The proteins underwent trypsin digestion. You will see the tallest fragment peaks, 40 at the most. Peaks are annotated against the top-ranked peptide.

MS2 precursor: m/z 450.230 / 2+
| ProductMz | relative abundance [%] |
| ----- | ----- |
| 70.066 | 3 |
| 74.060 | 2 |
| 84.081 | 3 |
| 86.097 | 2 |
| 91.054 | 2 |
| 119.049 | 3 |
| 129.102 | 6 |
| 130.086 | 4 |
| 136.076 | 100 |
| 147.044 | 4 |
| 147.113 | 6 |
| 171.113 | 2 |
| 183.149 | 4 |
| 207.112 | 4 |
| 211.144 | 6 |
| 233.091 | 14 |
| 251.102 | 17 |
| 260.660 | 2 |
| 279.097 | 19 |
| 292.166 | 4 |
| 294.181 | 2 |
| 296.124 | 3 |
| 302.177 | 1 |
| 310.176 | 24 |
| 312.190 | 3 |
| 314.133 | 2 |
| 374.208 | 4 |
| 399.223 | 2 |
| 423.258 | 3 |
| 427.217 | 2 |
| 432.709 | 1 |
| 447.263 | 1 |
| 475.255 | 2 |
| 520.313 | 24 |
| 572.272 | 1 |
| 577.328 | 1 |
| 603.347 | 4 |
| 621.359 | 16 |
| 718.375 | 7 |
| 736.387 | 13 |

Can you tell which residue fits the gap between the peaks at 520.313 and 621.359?
Peak-to-peak difference 101.046; matches threonine (T), residue mass 101.048.

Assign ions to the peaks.
147.113 → y1 +K
310.176 → y2 +Y
423.258 → y3 +I
520.313 → y4 +P
260.660 → y4++
621.359 → y5 +T
736.387 → y6 +D
279.097 → b2 +YD
129.102 → y1-H2O
130.086 → y1-NH3
292.166 → y2-H2O
603.347 → y5-H2O
302.177 → y5-H2O++
718.375 → y6-H2O
572.272 → b5-H2O
251.102 → a2
183.149 → internal-PI-CO
211.144 → internal-PI
294.181 → internal-TPI-H2O
296.124 → internal-DTP-H2O
312.190 → internal-TPI
314.133 → internal-DTP
374.208 → internal-PIY
427.217 → internal-DTPI
475.255 → internal-TPIY
70.066 → immonium P
74.060 → immonium T
84.081 → immonium K-NH3
86.097 → immonium L/I
136.076 → immonium Y

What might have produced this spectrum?
YDTPIYK
Certainty: 0.99

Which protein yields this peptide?
5-oxoprolinase (SMACR_03136, A0A8S8ZXX1), residues 710 to 716.

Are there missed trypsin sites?
Missed sites: 0.

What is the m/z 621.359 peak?
The signal at m/z 621.359 corresponds to y5, namely the last 5 residues (TPIYK), charge 1+.